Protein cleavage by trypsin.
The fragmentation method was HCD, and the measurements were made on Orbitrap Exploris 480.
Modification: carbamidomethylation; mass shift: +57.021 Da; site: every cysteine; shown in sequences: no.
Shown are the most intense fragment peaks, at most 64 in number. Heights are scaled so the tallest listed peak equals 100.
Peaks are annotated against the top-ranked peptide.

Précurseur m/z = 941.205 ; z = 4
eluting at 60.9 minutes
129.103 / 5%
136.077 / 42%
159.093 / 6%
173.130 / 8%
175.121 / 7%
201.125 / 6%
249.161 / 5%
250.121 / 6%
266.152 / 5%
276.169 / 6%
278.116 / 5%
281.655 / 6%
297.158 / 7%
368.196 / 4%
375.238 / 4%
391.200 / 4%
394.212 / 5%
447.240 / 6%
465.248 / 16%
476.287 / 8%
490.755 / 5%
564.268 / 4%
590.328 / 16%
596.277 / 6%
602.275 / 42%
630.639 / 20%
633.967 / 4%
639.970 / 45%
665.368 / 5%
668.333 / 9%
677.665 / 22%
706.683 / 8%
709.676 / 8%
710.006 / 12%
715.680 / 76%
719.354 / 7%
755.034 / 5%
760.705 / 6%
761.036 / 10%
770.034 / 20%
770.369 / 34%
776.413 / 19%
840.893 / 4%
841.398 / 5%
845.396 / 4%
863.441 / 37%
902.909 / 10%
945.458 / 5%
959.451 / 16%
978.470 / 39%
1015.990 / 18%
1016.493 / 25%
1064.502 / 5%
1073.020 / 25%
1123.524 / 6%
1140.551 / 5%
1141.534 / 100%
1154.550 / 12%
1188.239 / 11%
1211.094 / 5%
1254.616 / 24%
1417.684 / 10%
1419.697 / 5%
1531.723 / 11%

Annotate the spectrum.
175.121 -> y1 +R, 276.169 -> y2 +T, 375.238 -> y3 +V, 476.287 -> y4 +T, 590.328 -> y5 +N, 776.413 -> y6 +W, 863.441 -> y7 +S, 978.470 -> y8 +D, 1141.534 -> y9 +Y, 1254.616 -> y10 +I, 1417.684 -> y11 +Y, 1531.723 -> y12 +N, 201.125 -> b2 +LS, 665.368 -> b7, 945.458 -> b18^2, 630.639 -> b18^3, 706.683 -> b20^3 +DL, 1123.524 -> y9-H2O, 173.130 -> a2, 250.121 -> internal-NY-CO, 266.152 -> internal-PPA, 278.116 -> internal-NY, 297.158 -> internal-PAQ, 368.196 -> internal-PAQA, 391.200 -> internal-INY, 394.212 -> internal-PPAQ, 465.248 -> internal-PPAQA, 136.077 -> immonium Y, 159.093 -> immonium W

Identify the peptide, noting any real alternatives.
- LSPPAQAPPPHSNTNQHDDLINYIYDSWNTVTR [99%]